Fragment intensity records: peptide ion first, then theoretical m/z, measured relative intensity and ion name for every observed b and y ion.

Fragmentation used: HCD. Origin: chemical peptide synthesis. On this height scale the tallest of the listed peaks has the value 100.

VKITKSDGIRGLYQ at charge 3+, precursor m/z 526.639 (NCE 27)
147.076/57 "y(1)"
228.171/22 "b(2)"
310.140/16 "y(2)"
329.218/1 "b(6)++"
341.255/6 "b(3)"
386.732/5 "b(7)++"
442.302/2 "b(4)"
549.835/3 "b(10)++"
568.807/12 "y(10)++"
570.397/2 "b(5)"
578.346/1 "b(11)++"
619.330/20 "y(11)++"
634.888/35 "b(12)++"
636.346/4 "y(5)"
675.872/100 "y(12)++"
716.420/90 "b(13)++"
739.920/22 "y(13)++"
806.452/6 "y(7)"
921.479/2 "y(8)"
1008.511/7 "y(9)"
1136.606/2 "y(10)"

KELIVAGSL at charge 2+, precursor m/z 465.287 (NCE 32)
132.102/100 "y(1)"
219.134/69 "y(2)"
258.145/65 "b(2)"
276.155/14 "y(3)"
292.194/2 "b(5)++"
327.713/6 "b(6)++"
347.193/8 "y(4)"
356.224/14 "b(7)++"
371.229/21 "b(3)"
446.261/6 "y(5)"
484.313/36 "b(4)"
583.381/60 "b(5)"
654.419/23 "b(6)"
711.440/38 "b(7)"
798.472/24 "b(8)"

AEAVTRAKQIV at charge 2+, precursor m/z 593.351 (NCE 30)
118.086/11 "y(1)"
201.087/88 "b(2)"
231.170/37 "y(2)"
272.124/68 "b(3)"
359.229/9 "y(3)"
371.193/8 "b(4)"
457.793/13 "y(8)++"
478.270/100 "b(9)++"
493.311/54 "y(9)++"
534.812/92 "b(10)++"
557.833/15 "y(10)++"
628.341/11 "b(6)"
714.462/11 "y(6)"
815.510/46 "y(7)"
827.473/73 "b(8)"
914.578/17 "y(8)"
955.532/46 "b(9)"
985.615/44 "y(9)"

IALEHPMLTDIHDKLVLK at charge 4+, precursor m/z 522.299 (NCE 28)
147.113/16 "y(1)"
185.128/25 "b(2)"
260.197/9 "y(2)"
426.769/11 "y(7)++"
483.311/36 "y(8)++"
508.294/11 "y(13)+++"
553.980/21 "y(14)+++"
561.287/1 "b(10)++"
564.314/4 "b(5)"
596.994/7 "y(15)+++"
600.444/3 "y(5)"
634.689/53 "y(16)+++"
647.361/1 "b(17)+++"
647.890/2 "y(11)++"
658.368/100 "y(17)+++"
713.410/5 "y(12)++"
715.471/8 "y(6)"
761.937/41 "y(13)++"
830.466/8 "y(14)++"
852.530/4 "y(7)"
894.987/2 "y(15)++"
913.995/3 "b(16)++"

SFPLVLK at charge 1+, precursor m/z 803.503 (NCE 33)
147.113/14 "y(1)"
235.108/15 "b(2)"
260.197/26 "y(2)"
332.160/49 "b(3)"
359.265/32 "y(3)"
445.245/50 "b(4)"
472.349/3 "y(4)"
544.313/32 "b(5)"
569.402/100 "y(5)"
657.397/5 "b(6)"
716.471/4 "y(6)"

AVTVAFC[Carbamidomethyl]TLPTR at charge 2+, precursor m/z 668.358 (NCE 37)
171.113/58 "b(2)"
175.119/18 "y(1)"
272.160/59 "b(3)"
276.167/3 "y(2)"
371.229/6 "b(4)"
373.219/54 "y(3)"
442.266/3 "b(5)"
486.303/18 "y(4)"
587.351/29 "y(5)"
747.382/48 "y(6)"
850.413/3 "b(8)"
894.450/70 "y(7)"
965.487/100 "y(8)"
1064.556/23 "y(9)"
1165.603/26 "y(10)"

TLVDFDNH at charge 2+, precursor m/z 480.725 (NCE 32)
156.077/66 "y(1)"
215.139/100 "b(2)"
270.120/44 "y(2)"
385.147/30 "y(3)"
532.215/55 "y(4)"
647.242/77 "y(5)"
746.310/98 "y(6)"
859.394/4 "y(7)"

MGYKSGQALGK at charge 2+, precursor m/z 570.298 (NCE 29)
147.113/23 "y(1)"
189.069/16 "b(2)"
204.134/72 "y(2)"
317.218/19 "y(3)"
352.133/17 "b(3)"
388.255/16 "y(4)"
394.735/16 "y(8)++"
476.267/29 "y(9)++"
480.228/12 "b(4)"
504.777/49 "y(10)++"
567.260/17 "b(5)"
573.336/24 "y(6)"
660.367/100 "y(7)"
752.340/13 "b(7)"
788.462/47 "y(8)"
823.377/28 "b(8)"
936.461/30 "b(9)"
951.526/5 "y(9)"
993.482/12 "b(10)"
1008.547/24 "y(10)"

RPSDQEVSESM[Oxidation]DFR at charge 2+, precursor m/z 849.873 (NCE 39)
175.119/26 "y(1)"
254.161/5 "b(2)"
322.187/100 "y(2)"
437.214/3 "y(3)"
456.220/28 "b(4)"
713.321/9 "b(6)"
812.390/5 "b(7)"
899.422/3 "b(8)"
1028.464/6 "b(9)"
1115.496/3 "b(10)"

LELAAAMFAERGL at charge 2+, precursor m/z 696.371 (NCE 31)
132.102/4 "y(1)"
189.123/2 "y(2)"
243.134/100 "b(2)"
345.224/11 "y(3)"
356.218/37 "b(3)"
427.255/15 "b(4)"
474.267/11 "y(4)"
483.247/1 "y(9)++"
498.292/9 "b(5)"
545.304/25 "y(5)"
569.329/7 "b(6)"
692.373/47 "y(6)"
700.370/3 "b(7)"
823.413/57 "y(7)"
894.450/70 "y(8)"
965.487/69 "y(9)"
1036.524/54 "y(10)"
1149.609/34 "y(11)"
1278.651/3 "y(12)"

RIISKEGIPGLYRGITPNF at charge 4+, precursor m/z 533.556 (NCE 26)
166.086/23 "y(1)"
280.129/1 "y(2)"
364.227/1 "b(6)++"
377.182/6 "y(3)"
383.277/3 "b(3)"
449.279/12 "b(8)++"
470.309/2 "b(4)"
497.806/1 "b(9)++"
526.317/3 "b(10)++"
551.998/13 "b(15)+++"
582.859/2 "b(11)++"
585.681/100 "b(16)+++"
598.404/1 "b(5)"
618.032/2 "b(17)+++"
656.046/41 "b(18)+++"
827.494/2 "b(15)++"
878.017/3 "b(16)++"
897.552/6 "b(8)"